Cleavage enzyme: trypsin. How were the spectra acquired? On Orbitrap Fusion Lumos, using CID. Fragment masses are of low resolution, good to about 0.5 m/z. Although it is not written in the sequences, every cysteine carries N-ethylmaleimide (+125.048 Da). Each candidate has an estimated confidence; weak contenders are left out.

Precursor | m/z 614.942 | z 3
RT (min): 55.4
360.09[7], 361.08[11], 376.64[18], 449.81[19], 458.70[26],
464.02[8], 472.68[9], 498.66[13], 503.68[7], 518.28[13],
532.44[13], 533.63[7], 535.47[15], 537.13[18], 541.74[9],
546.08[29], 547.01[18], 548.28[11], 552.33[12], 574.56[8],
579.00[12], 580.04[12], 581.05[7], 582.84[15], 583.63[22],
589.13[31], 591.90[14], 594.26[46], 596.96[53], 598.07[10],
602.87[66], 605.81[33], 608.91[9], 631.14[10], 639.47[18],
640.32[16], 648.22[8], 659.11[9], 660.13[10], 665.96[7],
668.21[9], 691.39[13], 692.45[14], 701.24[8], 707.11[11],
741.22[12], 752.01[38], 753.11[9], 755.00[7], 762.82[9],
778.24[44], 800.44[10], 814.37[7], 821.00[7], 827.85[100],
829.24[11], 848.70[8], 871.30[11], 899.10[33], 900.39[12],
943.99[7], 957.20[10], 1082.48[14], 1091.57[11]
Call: TSVNEHYIFYCEGR
Confidence: 99%
Close rivals: -
Modifications: only the fixed ones
Theoretical neutral mass: 1841.8043 Da
Intensity explained: 33%
Backbone bonds with an ion: 8 of 13
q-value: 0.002
Taxon: Mus musculus
What each peak is:
m/z 361.08: y3
m/z 376.64: y5^2
m/z 472.68: b8^2
m/z 546.08: b9^2
m/z 552.33: y12^3
m/z 589.13: y4
m/z 608.91: parent-H2O^3
m/z 668.21: b6
m/z 752.01: y5
m/z 753.11: y5 iso1
m/z 778.24: y11^2
m/z 827.85: y12^2
m/z 871.30: y13^2
m/z 899.10: y6